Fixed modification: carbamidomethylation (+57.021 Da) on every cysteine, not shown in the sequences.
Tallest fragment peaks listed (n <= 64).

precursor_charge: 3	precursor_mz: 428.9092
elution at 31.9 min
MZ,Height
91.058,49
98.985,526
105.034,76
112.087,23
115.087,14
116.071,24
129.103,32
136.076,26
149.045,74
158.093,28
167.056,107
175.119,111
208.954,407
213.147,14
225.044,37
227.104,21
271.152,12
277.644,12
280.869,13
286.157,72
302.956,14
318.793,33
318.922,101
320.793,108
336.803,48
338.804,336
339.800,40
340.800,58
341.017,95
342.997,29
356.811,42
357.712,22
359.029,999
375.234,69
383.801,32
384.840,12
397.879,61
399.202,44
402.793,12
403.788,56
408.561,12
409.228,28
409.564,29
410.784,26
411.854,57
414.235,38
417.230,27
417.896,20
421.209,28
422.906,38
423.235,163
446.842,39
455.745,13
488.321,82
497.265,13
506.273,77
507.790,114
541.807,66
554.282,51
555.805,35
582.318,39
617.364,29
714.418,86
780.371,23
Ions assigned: immonium R-NH3 at 112.087; y1-NH3 at 158.093; y1 at 175.119; b2 at 271.152; b5-NH3 2+ at 277.644; b5 2+ at 286.157; y6 2+ at 357.712; y3 at 375.234; b7 2+ at 399.202; parent-H2O 3+ at 422.906; parent-NH3 3+ at 423.235; b8 2+ at 455.745; y4 at 488.321; b9-H2O 2+ at 497.265; b9 2+ at 506.273; y9 2+ at 507.790; b5-NH3 at 554.282; b10 2+ at 555.805; y5 at 617.364; y6 at 714.418; b7-NH3 at 780.371
Matches:
1. NRGSRPEITVR | 99%
Mods: none | Elemental formula: C52H93N21O17 | Calculated monoisotopic mass: 1283.7058 Da | Precursor mass error: -0.0 ppm | Explained intensity: 22% | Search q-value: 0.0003 | Neutral mass: 1283.706 Da | Order taken from the database: N1-R2, G3-R5

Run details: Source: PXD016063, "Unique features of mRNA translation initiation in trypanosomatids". Species listed for the study: Leishmania tarentolae and Trypanosoma cruzi strain CL Brener. The protease here was trypsin. Which instrument? Q Exactive.